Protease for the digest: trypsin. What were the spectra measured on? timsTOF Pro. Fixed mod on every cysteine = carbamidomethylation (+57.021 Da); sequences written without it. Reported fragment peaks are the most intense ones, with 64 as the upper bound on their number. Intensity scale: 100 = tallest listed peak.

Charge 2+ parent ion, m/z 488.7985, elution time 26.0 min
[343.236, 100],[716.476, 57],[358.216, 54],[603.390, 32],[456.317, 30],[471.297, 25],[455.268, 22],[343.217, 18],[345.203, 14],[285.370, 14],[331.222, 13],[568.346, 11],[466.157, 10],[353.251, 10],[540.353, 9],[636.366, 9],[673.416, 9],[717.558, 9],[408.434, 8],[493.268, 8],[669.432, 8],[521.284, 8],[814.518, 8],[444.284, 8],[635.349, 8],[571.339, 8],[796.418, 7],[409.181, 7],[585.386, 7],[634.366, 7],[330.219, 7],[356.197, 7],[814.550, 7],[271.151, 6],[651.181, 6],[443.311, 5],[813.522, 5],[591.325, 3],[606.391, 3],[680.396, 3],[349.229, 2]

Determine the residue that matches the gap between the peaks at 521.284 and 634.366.
The difference is 113.082, which corresponds to leucine or isoleucine (L/I), residue mass 113.084.

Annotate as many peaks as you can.
y(3) +PVK (343.236) | y(4) +I (456.317) | y(5) +F (603.390) | y(6) +L (716.476) | y(7) +P (813.522) | b(4) (521.284) | b(5) +I (634.366) | b(3)-18 (356.197) | internal-PLF (358.216) | internal-PLFI (471.297)

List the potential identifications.
YPLFIPVK (99%)

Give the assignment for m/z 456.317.
m/z 456.317 = y(4); the last 4 residues (IPVK), charge 1+.

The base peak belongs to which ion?
The signal at m/z 343.236 is annotated y(3): the last 3 residues (PVK), charge 1+.

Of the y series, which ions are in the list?
y3, y4, y5, y6 and y7.

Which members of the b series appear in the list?
b4 and b5.